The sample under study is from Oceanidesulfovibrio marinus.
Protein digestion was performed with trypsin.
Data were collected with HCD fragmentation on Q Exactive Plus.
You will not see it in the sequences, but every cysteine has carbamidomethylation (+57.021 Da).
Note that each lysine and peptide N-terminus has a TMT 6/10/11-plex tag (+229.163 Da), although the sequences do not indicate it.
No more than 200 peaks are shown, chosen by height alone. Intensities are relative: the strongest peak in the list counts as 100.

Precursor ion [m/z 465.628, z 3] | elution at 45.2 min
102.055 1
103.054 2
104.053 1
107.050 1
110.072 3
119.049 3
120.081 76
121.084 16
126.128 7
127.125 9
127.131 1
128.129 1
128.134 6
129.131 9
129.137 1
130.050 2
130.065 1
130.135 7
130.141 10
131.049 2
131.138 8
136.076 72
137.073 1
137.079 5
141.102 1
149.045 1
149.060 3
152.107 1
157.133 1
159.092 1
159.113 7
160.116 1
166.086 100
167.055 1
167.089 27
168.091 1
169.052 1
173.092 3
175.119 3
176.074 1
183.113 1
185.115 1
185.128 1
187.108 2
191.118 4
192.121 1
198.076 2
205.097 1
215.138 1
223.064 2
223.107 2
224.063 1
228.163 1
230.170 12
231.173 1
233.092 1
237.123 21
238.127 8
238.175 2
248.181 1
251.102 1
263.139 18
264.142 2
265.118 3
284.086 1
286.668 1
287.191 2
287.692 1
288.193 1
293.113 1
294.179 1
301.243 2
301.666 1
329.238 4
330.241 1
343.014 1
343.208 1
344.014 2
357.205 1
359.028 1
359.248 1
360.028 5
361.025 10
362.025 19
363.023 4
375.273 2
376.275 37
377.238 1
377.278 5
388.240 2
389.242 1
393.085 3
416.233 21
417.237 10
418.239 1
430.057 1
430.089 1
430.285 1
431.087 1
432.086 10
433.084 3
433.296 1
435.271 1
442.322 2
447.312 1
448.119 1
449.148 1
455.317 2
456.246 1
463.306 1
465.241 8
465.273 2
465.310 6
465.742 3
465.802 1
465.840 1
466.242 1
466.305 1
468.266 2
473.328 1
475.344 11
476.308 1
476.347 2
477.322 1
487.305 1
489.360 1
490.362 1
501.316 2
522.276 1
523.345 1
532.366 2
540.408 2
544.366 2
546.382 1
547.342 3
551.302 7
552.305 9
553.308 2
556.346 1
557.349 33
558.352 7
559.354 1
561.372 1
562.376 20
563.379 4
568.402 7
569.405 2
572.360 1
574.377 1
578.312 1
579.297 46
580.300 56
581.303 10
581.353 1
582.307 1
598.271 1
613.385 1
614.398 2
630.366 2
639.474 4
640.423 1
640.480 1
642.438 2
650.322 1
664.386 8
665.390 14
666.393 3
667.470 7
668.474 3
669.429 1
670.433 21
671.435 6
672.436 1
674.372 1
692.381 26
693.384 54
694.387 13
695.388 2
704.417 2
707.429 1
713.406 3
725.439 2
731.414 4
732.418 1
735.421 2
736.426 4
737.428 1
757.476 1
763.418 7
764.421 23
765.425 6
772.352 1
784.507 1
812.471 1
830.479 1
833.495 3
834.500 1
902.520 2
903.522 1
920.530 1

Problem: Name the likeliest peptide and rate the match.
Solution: VIDLYSVK [0.99]

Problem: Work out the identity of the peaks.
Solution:
ion	m/z
tag reporter	126.128
tag reporter	127.125
tag reporter	127.131
tag reporter	128.129
tag reporter	128.134
tag reporter	129.131
tag reporter	129.137
tag reporter	130.135
tag reporter	130.141
tag reporter	131.138
immonium Y	136.076
immonium Y isotope	137.079
cleaved tag	230.170
cleaved tag isotope	231.173
y2^2+	238.175
a1	301.243
b1	329.238
b1 isotope	330.241
y1-NH3	359.248
y1	376.275
y1 isotope	377.278
b2	442.322
y2	475.344
y2 isotope	476.347
y3-H2O	544.366
b3	557.349
b3 isotope	558.352
b3 2nd isotope	559.354
y3	562.376
y3 isotope	563.379
a4	642.438
b4	670.433
b4 isotope	671.435
b4 2nd isotope	672.436
y4-H2O	707.429
y4	725.439
b5	833.495
b5 isotope	834.500
b6-H2O	902.520
b6-H2O isotope	903.522
b6	920.530

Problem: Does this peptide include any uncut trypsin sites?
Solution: Missed sites: 0.

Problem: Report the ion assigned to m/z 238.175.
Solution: Peak at m/z 238.175, assigned y2^2+: the last 2 residues (VK), charge 2+.

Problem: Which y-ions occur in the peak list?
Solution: y1, y2, y3 and y4.